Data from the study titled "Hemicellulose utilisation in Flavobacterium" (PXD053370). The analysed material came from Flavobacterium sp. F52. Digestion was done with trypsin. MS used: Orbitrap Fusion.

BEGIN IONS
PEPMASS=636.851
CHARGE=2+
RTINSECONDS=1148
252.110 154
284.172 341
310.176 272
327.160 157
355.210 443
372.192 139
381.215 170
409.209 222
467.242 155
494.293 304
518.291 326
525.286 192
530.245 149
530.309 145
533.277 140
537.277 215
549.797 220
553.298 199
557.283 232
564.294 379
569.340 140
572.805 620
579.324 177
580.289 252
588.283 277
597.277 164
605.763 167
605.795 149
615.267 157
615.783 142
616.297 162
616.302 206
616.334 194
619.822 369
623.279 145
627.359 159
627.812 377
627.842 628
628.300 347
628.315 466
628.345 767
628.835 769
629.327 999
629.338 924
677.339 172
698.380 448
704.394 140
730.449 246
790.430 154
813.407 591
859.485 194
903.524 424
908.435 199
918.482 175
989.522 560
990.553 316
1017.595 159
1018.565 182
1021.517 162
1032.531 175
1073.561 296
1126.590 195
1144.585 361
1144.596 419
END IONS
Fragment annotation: 284.172 = y2 | 355.210 = y3 | 569.340 = y5 | 698.380 = y6 | 813.407 = y7 | 1073.561 = y9 | 537.277 = y9^2 | 1144.596 = y10 | 572.805 = y10^2 | 918.482 = b8 | 989.522 = b9 | 1126.590 = b10 | 564.294 = y10-NH3^2 | 627.842 = precursor-H2O^2 | 628.345 = precursor-NH3^2
Hits:
#1 KAFLDETLAHK 99%
Formula: C58H93N15O17
Share of listed intensity explained: 33%
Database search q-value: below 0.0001
Neutral mass: 1271.687 Da
Stretches of unproven order: F3-L4, T7-L8